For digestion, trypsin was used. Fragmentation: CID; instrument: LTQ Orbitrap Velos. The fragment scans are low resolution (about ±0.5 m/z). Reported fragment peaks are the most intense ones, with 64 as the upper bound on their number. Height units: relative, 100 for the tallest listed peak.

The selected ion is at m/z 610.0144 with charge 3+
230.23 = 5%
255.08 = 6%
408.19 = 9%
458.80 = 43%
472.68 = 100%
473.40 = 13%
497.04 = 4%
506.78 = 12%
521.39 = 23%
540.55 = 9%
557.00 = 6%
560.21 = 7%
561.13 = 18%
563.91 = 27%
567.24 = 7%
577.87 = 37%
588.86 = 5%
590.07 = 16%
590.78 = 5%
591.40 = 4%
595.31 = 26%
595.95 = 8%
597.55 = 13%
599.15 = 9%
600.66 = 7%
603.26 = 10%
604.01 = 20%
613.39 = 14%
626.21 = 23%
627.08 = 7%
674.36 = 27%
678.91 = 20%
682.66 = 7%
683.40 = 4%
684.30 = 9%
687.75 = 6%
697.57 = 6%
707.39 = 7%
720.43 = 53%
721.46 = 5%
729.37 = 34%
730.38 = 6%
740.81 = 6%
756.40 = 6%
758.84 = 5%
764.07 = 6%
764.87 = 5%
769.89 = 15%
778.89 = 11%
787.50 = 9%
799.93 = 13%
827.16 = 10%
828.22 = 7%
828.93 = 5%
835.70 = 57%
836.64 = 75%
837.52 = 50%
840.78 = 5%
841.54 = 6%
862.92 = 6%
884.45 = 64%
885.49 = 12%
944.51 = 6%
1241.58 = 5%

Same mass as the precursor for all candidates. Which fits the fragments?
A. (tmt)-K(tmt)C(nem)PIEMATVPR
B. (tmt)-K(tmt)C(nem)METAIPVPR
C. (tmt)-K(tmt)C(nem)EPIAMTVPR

(tmt)-K(tmt)C(nem)EPIAMTVPR, labeled C. Totals of matched b and y ions: 11 for A, 8 for B and 16 for C.

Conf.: 0.99
Ion assignments:
* 472.68 = b3(2+)
* 884.45 = y8
* 720.43 = b8-18(2+)
* 577.87 = b5(2+)
* 729.37 = b8(2+)
* 674.36 = y6
* 521.39 = b4(2+)
* 604.01 = parent-18(3+)
* 678.91 = b7(2+)
* 769.89 = b9-18(2+)
* 613.39 = b6(2+)
* 885.49 = y8 iso1
* 778.89 = b9(2+)
* 603.26 = y5
* 787.50 = y7 or a2
* 408.19 = b2(2+)
* 944.51 = b3
* 255.08 = y2-17
* 1241.58 = y10